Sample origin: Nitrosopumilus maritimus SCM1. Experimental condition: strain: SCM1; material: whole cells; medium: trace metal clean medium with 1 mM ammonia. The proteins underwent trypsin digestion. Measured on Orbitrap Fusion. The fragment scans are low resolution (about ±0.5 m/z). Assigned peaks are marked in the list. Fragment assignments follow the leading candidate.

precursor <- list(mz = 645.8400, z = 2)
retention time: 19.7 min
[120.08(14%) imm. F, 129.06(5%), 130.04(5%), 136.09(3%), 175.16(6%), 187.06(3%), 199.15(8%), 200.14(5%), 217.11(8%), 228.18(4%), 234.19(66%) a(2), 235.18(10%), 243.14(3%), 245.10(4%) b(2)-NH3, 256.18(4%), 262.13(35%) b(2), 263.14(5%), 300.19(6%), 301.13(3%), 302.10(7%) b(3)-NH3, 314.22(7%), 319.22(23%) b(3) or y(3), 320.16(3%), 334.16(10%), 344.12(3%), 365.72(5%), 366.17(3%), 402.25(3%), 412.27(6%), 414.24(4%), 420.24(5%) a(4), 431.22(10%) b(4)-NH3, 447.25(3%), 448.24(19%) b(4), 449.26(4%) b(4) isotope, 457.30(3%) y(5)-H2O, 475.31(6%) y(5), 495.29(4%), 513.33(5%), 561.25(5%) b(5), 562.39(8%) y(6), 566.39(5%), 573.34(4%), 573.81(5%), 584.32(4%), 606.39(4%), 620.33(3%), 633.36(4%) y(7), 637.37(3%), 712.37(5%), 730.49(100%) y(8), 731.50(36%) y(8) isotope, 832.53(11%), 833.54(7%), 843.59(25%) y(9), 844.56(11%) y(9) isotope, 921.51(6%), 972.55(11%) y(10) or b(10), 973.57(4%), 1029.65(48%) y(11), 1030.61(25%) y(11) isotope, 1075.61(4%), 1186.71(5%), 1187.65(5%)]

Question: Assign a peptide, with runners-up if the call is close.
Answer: NFGELPASGVTAK - firm

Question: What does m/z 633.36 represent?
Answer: m/z 633.36 corresponds to y(7), i.e. the last 7 residues (ASGVTAK), charge 1+.

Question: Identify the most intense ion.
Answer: The peak at m/z 730.49 comes from y(8), that is, the last 8 residues (PASGVTAK), charge 1+.

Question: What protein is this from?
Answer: Uncharacterized protein (Nmar_1063, A9A4I1), residues 77 to 89.

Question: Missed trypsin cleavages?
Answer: No missed sites.